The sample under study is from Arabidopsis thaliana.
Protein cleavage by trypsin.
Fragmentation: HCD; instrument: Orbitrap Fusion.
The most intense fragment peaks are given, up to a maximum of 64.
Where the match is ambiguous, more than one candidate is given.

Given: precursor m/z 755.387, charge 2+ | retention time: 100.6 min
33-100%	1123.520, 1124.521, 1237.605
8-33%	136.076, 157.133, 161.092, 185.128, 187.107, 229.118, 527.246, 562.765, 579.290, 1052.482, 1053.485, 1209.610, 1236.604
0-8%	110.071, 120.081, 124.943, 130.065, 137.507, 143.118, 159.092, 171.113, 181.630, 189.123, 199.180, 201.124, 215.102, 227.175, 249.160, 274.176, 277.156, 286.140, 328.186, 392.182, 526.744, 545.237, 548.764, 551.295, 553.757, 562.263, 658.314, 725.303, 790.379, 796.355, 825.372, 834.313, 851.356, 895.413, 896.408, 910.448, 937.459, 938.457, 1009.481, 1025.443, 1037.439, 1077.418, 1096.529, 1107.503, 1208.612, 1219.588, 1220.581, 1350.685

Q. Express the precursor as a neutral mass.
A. The m/z less the proton mass (1.00728), all multiplied by 2, is 1508.759 Da.

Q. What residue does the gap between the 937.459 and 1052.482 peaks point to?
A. The gap equals 115.023 and corresponds to aspartate (D), which has a residue mass of 115.027.

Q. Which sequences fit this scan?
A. DLVNHPNFDAIIAA (high)

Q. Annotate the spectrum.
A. 110.071 immonium H, 120.081 immonium F, 161.092 y2, 201.124 a2, 229.118 b2, 274.176 y3, 328.186 b3, 526.744 b9^2, 545.237 int. PNFDA, 551.295 a5, 562.263 b10^2, 579.290 b5, 790.379 b7, 937.459 b8, 1052.482 b9, 1123.520 b10, 1208.612 a11, 1236.604 b11